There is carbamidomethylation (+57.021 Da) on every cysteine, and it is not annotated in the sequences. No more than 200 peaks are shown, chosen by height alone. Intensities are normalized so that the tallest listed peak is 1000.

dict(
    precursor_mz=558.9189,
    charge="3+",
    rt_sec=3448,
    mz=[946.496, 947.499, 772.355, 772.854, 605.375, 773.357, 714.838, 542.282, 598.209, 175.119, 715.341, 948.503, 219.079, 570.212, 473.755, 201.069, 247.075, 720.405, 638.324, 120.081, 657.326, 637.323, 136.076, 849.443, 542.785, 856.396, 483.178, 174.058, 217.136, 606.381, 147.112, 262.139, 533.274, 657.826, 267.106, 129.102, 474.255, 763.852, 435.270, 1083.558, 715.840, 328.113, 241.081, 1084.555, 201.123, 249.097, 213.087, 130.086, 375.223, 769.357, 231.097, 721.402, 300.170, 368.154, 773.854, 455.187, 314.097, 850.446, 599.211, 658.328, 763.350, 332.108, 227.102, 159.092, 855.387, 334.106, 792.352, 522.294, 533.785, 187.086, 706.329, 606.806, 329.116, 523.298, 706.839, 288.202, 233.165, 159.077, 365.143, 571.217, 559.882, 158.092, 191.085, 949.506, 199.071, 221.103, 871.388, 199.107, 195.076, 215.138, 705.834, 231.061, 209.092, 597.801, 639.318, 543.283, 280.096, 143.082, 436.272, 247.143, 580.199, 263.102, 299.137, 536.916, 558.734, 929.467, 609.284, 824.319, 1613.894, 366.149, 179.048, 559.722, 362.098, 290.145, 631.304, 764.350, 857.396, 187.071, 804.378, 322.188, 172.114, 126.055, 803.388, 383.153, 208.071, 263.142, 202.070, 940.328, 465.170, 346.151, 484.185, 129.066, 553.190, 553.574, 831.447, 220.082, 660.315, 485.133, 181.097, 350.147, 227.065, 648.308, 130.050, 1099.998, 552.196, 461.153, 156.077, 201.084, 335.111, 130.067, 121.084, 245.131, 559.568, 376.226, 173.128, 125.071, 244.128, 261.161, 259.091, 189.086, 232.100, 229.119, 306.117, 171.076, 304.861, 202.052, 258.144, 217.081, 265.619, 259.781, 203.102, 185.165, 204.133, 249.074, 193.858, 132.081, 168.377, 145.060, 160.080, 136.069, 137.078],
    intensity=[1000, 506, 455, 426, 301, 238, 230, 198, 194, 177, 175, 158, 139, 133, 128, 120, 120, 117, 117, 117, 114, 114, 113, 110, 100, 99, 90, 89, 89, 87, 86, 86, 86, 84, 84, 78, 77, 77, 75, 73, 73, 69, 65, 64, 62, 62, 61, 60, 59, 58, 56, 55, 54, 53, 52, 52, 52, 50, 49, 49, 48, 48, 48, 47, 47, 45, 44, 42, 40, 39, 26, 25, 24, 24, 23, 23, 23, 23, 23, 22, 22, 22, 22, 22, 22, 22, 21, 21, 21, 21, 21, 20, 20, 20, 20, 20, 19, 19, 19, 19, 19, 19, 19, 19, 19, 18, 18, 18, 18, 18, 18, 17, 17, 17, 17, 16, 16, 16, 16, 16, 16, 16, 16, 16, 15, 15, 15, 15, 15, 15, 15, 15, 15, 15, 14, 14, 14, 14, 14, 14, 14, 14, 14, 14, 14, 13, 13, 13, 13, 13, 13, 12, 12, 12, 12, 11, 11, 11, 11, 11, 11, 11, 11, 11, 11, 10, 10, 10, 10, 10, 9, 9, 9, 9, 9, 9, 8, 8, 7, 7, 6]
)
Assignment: MDDTEHPEDGIFIR (confidence 99%)
Modifications: none | Formula: C71H107N19O26S | Calculated mass: 1673.7355 Da | Matched intensity: 66% | Source protein: Mitotic checkpoint protein BUB3 (BUB3, O43684) | Position in protein: 301-314
Fragment annotation: [(175.119, "y_1"), (288.202, "y_2"), (435.270, "y_3"), (605.375, "y_5"), (720.405, "y_6"), (849.443, "y_7"), (946.496, "y_8"), (473.755, "y_8^2+"), (1083.558, "y_9"), (542.282, "y_9^2+"), (606.806, "y_10^2+"), (657.326, "y_11^2+"), (714.838, "y_12^2+"), (772.355, "y_13^2+"), (247.075, "b_2"), (362.098, "b_3"), (158.092, "y_1-17"), (929.467, "y_8-17"), (533.274, "y_9-18^2+"), (597.801, "y_10-18^2+"), (705.834, "y_12-18^2+"), (706.329, "y_12-17^2+"), (763.350, "y_13-18^2+"), (219.079, "a_2"), (334.106, "a_3"), (189.086, "int. DT-28"), (199.071, "int. DT-18"), (199.107, "int. PE-28"), (203.102, "int. TE-28"), (209.092, "int. PE-18"), (213.087, "int. TE-18"), (217.081, "int. DT"), (227.102, "int. PE"), (231.061, "int. DD"), (231.097, "int. TE"), (233.165, "int. IF-28"), (249.097, "int. EH-18"), (261.161, "int. IF"), (267.106, "int. EH"), (314.097, "int. DDT-18"), (332.108, "int. DDT"), (350.147, "int. TEH-18"), (368.154, "int. TEH"), (461.153, "int. DDTE"), (120.081, "F immonium"), (121.084, "F immonium isotope"), (220.082, "a_2 isotope"), (232.100, "int. TE isotope"), (335.111, "a_3 isotope"), (436.272, "y_3 isotope"), (474.255, "y_8^2+ isotope"), (542.785, "y_9^2+ isotope"), (543.283, "y_9^2+ 2nd isotope"), (606.381, "y_5 isotope"), (657.826, "y_11^2+ isotope"), (658.328, "y_11^2+ 2nd isotope"), (715.341, "y_12^2+ isotope"), (715.840, "y_12^2+ 2nd isotope"), (763.852, "y_13-18^2+ isotope"), (764.350, "y_13-18^2+ 2nd isotope"), (772.854, "y_13^2+ isotope"), (773.357, "y_13^2+ 2nd isotope"), (773.854, "y_13^2+ 3rd isotope"), (850.446, "y_7 isotope"), (947.499, "y_8 isotope"), (948.503, "y_8 2nd isotope"), (949.506, "y_8 3rd isotope"), (1084.555, "y_9 isotope")]

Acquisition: This one is from Homo sapiens. Sample details: strain: K562; treatment: none (nuclear proteome); extract: nuclear extract, FASP digest; method: label-free, SAX fractionation; fraction: SAX pH 3. Fragmentation type: HCD.